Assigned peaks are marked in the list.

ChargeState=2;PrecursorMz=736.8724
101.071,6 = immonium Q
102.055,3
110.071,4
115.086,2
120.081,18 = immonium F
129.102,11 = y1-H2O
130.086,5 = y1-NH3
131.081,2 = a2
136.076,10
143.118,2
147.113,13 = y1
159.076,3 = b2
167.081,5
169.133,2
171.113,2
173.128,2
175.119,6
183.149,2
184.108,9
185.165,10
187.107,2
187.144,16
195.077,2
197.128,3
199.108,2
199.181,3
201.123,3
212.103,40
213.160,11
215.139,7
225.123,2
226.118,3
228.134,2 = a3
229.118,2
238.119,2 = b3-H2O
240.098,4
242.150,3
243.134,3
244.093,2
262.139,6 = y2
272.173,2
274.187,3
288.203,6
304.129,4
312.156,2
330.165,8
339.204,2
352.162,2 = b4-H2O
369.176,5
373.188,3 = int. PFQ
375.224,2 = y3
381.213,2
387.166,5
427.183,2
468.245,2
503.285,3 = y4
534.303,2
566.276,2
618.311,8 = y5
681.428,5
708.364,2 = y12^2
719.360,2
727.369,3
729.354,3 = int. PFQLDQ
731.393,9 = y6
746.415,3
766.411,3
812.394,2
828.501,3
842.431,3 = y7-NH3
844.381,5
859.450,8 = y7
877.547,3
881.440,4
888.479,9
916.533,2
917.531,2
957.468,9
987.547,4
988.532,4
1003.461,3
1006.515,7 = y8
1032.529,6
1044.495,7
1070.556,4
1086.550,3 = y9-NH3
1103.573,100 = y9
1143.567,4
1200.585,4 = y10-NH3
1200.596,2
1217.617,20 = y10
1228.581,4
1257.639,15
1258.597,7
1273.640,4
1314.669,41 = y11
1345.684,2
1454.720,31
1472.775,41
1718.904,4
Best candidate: GTPNPFQLDQLDK [confident]
Chemical formula: C65H101N17O22
Error: -0.3 ppm
Share of listed intensity explained: 41%
Neutral mass: 1471.730 Da

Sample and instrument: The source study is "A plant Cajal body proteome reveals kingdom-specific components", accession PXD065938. The material is from Nicotiana benthamiana. Conditions of this sample: material: leaf nuclear fractions and isolated Cajal bodies; extract: fluorescence-activated sorted nuclei and particles, crosslink reversed; method: label-free, Orbitrap Exploris 480, top20 HCD; pooled peak list. The proteins had been digested by trypsin. Multiply charged fragments may be listed at their singly charged m/z, since the data were charge-deconvoluted.